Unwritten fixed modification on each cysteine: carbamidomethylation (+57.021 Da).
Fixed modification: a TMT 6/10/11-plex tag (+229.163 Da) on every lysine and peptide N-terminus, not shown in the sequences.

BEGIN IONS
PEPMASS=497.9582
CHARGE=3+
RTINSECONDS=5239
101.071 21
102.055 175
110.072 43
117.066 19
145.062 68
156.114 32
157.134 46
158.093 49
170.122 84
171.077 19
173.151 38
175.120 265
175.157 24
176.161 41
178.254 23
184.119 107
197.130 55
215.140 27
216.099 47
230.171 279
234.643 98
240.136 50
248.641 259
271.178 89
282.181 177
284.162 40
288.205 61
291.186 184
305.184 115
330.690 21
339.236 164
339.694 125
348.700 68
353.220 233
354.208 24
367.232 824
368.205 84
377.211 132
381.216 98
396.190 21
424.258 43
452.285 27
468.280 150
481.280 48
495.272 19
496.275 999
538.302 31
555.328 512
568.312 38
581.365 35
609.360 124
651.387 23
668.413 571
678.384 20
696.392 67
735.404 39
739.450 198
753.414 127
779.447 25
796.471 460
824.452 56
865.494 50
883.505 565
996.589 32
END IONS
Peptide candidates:
#1 HELSGALN[Ammonia-loss]GLLR	50%
Measured neutral mass: 1490.853 Da
What each peak is: 175.120 y1+ | 288.205 y2+ | 555.328 y5+ | 668.413 y6+ | 739.450 y7+ | 796.471 y8+ | 883.505 y9+ | 996.589 y10+ | 367.232 b1+ | 184.119 b1++ | 496.275 b2+ | 248.641 b2++ | 609.360 b3+ | 305.184 b3++ | 696.392 b4+ | 348.700 b4++ | 753.414 b5+ | 377.211 b5++ | 824.452 b6+ | 158.093 y1-NH3+ | 271.178 y2-NH3+ | 538.302 y5-NH3+ | 651.387 y6-NH3+ | 779.447 y8-NH3+ | 865.494 y9-H2O+ | 678.384 b4-H2O+ | 339.694 b4-H2O++ | 735.404 b5-H2O+ | 368.205 b5-H2O++ | 339.236 a1+ | 468.280 a2+ | 581.365 a3+ | 117.066 internal SG-CO | 145.062 internal SG | 216.099 internal SGA | 381.216 internal LN[Ammonia-loss]GL | 102.055 immonium E | 110.072 immonium H | 230.171 whole tag

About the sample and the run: Material from Desulfitobacterium hafniense DCB-2 was analysed. Conditions of this sample: strain: DCB-2; material: cells; extract: OFF-Gel peptide fraction; fraction: 09. enzyme=trypsin. Acquisition: HCD on Orbitrap Fusion Lumos.